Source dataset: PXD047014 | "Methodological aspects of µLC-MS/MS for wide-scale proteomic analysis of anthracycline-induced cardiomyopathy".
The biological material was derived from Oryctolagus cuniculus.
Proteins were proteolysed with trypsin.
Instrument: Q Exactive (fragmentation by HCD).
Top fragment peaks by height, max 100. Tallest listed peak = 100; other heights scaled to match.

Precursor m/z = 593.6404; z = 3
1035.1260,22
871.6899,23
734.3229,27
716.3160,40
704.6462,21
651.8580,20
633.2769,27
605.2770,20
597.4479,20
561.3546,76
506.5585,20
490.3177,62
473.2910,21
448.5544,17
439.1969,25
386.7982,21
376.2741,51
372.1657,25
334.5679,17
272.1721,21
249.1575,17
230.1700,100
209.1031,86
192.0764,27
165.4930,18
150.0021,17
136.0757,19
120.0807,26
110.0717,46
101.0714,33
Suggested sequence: AHYGGFTLQNEANK(tmt)
Estimated probability: 99%
PTMs: a TMT 6/10/11-plex tag on K14 | Calculated monoisotopic mass: 1777.8950 Da | Error: +2.4 ppm | Explained intensity: 66% | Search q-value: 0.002 | Protein match: Fibrinogen beta chain (FGB, G1T0W8) | Position in protein: 355-368 | Observed mass: 1777.899 Da
Peak assignments: 101.0714 [Q immonium]; 110.0717 [H immonium]; 120.0807 [F immonium]; 136.0757 [Y immonium]; 209.1031 [b2]; 230.1700 [cleaved tag]; 372.1657 [b3]; 376.2741 [y1]; 473.2910 [y2-NH3]; 490.3177 [y2]; 561.3546 [y3]; 633.2769 [b6]; 716.3160 [b7-H2O]; 734.3229 [b7]